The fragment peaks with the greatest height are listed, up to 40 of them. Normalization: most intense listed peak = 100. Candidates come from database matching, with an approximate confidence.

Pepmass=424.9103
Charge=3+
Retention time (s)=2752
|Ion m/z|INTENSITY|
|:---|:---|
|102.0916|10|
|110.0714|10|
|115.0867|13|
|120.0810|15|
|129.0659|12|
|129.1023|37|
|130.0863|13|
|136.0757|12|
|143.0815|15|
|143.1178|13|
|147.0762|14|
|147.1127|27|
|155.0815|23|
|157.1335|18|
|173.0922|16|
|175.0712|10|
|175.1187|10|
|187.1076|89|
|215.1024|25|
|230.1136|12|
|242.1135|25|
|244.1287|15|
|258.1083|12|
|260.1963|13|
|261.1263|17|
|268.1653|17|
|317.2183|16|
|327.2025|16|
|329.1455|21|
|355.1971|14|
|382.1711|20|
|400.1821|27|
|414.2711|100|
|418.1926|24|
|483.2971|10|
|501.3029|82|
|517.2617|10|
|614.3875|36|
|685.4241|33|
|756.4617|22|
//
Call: SSTAAVAAISPGIK, very strong
PTMs: none; Formula: C55H97N15O19; Calculated monoisotopic mass: 1271.7085 Da; Precursor error: +0.4 ppm; Explained intensity: 70%; Bonds covered: 10 of 13; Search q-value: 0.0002; Measured neutral mass: 1271.709 Da; Order not fixed by the main ion series: T3-A5
Ions assigned:
  414.2711 y4
  501.3029 y5
  129.1023 y1-18
  614.3875 y6
  685.4241 y7
  147.1127 y1
  400.1821 b5-18
  242.1135 int(SPG)
  418.1926 b5
  155.0815 int(PG)
  756.4617 y8
  329.1455 b4-18
  268.1653 int(PGI)
  317.2183 y3
  173.0922 int(TA)
  244.1287 int(TAA)
  143.0815 int(AA)
  147.0762 a2
  355.1971 int(ISPG)
  130.0863 y1-17
  115.0867 int(AA-28)
  260.1963 y2
  258.1083 b3-18
  175.0712 b2
  483.2971 y5-18
  517.2617 b6

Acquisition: The sample comes from Drosophila melanogaster. Protease: trypsin. Fragment spectra were generated by HCD and measured on Q Exactive.